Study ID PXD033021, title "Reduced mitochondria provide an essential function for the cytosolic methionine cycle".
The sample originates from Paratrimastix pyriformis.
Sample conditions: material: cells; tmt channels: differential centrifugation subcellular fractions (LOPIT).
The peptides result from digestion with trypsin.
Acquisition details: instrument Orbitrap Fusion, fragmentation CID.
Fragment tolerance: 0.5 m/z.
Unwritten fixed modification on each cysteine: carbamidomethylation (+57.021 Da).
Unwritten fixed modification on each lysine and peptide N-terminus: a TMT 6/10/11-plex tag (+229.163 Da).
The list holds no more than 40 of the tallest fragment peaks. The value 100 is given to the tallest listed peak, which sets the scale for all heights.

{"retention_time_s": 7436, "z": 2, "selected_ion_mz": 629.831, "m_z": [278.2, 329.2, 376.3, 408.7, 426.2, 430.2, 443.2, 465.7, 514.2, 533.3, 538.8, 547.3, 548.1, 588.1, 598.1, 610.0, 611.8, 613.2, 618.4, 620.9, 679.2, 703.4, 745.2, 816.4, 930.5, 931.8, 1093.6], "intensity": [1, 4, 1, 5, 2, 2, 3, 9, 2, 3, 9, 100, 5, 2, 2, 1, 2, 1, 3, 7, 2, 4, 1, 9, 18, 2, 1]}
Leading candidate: TVSADINYF [99%]
PTMs: only the fixed ones
Elemental formula: C55[13C]4H88N11[15N]O18
Calculated mass: 1257.6444 Da
Bond coverage: 5 of 8
From protein: T-complex protein 1 subunit alpha (PAPYR_5916, A0ABQ8UGI0)
Residues: 545-553
Termini: one end was not made by the enzyme
Peaks accounted for: y2 (329.2); y3-NH3 (426.2); b2 (430.2); y3 (443.2); parent-H2O++ (620.9); b5 (703.4); b6 (816.4); b7 (930.5); b8 (1093.6)